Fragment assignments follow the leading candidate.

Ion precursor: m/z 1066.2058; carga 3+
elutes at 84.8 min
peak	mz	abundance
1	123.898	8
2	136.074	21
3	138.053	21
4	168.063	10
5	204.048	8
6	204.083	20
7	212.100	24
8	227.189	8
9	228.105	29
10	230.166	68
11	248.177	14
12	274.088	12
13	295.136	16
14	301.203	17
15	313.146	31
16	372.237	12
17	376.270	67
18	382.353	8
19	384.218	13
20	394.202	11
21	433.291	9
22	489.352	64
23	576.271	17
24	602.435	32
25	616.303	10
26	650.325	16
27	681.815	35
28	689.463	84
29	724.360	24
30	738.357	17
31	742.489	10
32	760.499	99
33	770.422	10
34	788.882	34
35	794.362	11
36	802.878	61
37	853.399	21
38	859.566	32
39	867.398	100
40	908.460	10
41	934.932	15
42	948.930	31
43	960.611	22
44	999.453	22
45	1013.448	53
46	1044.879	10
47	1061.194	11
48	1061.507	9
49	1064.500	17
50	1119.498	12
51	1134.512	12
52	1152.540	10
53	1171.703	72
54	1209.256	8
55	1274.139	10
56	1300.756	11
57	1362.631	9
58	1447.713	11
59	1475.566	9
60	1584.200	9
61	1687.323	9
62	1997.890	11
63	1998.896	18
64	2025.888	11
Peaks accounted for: 376.270 (y1), 489.352 (y2), 602.435 (y3), 689.463 (y4), 760.499 (y5), 859.566 (y6), 960.611 (y7), 1171.703 (y9), 1300.756 (y10), 1274.139 (y20 2+), 301.203 (b1), 372.237 (b2), 650.325 (b4), 1064.500 (b7), 576.271 (b8 2+), 1362.631 (b10), 681.815 (b10 2+), 738.357 (b11 2+), 802.878 (b12 2+), 867.398 (b13 2+), 948.930 (b14 2+), 2025.888 (b15), 1013.448 (b15 2+), 742.489 (y5-H2O), 1134.512 (b8-NH3), 794.362 (b12-NH3 2+), 1997.890 (a15), 212.100 (PN internal), 295.136 (PNT-H2O internal), 313.146 (PNT internal), 136.074 (immonium Y), 230.166 (whole tag), 1998.896 (a15 isotope)
Ranked matches: {"[TMT6plex]-AAYDREESPNLEEYEPNTVASLLK[TMT6plex]": 0.99}
PTMs: a TMT 6/10/11-plex tag on the N-terminus and a TMT 6/10/11-plex tag on K24
Chemical formula: C135[13C]8H224N32[15N]2O48
Mass error: -12.1 ppm
Explained intensity: 73%
Backbone bonds with an ion: 18 of 23
Taxon: Mus musculus
Precursor neutral mass: 3195.596 Da

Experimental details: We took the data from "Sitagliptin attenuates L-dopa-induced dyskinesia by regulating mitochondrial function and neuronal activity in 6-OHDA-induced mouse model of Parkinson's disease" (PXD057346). Sample species: Mus musculus. Conditions of this sample: run type: fraction series; material: striatum; mixed conditions: vehicle + L-dopa and sitagliptin + L-dopa; fraction: fraction 01. Protease: trypsin. Instrument: Orbitrap Exploris 240 (fragmentation by HCD).